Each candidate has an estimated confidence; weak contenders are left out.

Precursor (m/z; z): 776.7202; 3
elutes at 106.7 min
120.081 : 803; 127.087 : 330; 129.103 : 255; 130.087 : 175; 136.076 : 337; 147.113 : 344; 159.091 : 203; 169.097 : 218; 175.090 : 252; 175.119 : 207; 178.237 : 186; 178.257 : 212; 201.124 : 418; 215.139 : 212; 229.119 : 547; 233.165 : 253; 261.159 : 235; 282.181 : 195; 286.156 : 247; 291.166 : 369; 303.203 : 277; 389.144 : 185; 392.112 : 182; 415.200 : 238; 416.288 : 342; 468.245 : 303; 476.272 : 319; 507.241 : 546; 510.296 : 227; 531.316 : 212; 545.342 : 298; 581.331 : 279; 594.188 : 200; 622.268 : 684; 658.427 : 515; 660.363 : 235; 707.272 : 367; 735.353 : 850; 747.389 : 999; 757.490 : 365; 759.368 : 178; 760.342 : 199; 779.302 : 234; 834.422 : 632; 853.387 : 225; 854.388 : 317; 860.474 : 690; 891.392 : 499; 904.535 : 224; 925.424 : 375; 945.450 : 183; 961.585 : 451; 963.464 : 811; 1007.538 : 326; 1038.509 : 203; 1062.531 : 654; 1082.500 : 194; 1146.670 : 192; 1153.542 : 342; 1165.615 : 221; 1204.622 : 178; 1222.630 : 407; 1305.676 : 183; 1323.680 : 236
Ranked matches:
- IDPALADAEGEAIVEVLDSEGSK - 99%
Elemental formula: C99H162N24O40
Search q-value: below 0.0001
Fragment annotation: y1 147.113, y3 291.166, y5 507.241, y6 622.268, y7 735.353, y8 834.422, y9 963.464, y10 1062.531, b2 229.119, b5 510.296, b6 581.331, b11 1082.500, b12 1153.542, y1-18 129.103, y1-17 130.087, y9-18 945.450, a2 201.124, int(PAL) 282.181, int(PALAD) 468.245
Another precursor seems to contribute: QNLTHEFIQAGQGFVISVLAR (3+), giving y1 175.119, y5 545.342, y6 658.427, y7 757.490, y9 961.585, y11 1146.670

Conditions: Sample from Moorella thermoacetica ATCC 39073. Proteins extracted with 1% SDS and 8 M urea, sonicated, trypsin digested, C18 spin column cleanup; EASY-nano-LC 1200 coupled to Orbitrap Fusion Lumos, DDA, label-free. Proteins were digested with trypsin. Measured on Orbitrap Fusion Lumos (HCD).